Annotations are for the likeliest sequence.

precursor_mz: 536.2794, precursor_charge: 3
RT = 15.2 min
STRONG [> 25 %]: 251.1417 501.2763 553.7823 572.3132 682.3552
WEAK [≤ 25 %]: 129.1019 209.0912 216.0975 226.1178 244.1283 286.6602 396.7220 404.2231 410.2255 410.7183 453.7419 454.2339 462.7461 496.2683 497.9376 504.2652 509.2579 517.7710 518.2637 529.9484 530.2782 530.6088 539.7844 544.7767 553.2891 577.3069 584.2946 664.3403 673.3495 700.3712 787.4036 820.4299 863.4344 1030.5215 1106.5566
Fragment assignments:
| m/z | ion |
|---|---|
| 501.28 | y5 |
| 682.36 | y14^2 |
| 553.78 | b11^2 |
| 251.14 | y5^2 |
| 572.31 | y6 |
| 518.26 | b10^2 |
| 530.61 | parent-NH3^3 |
| 226.12 | b2-H2O |
| 530.28 | parent-H2O^3 |
| 787.40 | y8 |
| 509.26 | b10-H2O^2 |
| 584.29 | y12^2 |
| 1106.56 | b11 |
| 700.37 | y7 |
| 410.72 | b8^2 |
| 673.35 | y14-H2O^2 |
| 244.13 | b2 |
| 577.31 | b5 |
| 286.66 | y6^2 |
| 544.78 | b11-H2O^2 |
| 454.23 | b9^2 |
| 404.22 | y4 |
| 820.43 | b8 |
| 497.94 | y15^3 |
| 216.10 | int(SQ) |
| 1030.52 | y11 |
| 664.34 | b6 |
Suggested sequence: DKPVHSGVSQAPTAGR, probability 99%
Calculated monoisotopic mass: 1605.8223 Da | Order not fixed by the main ion series: P3-V4, G7-V8, T13-R16

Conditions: The fragmentation method was HCD. Source: synthetic peptides.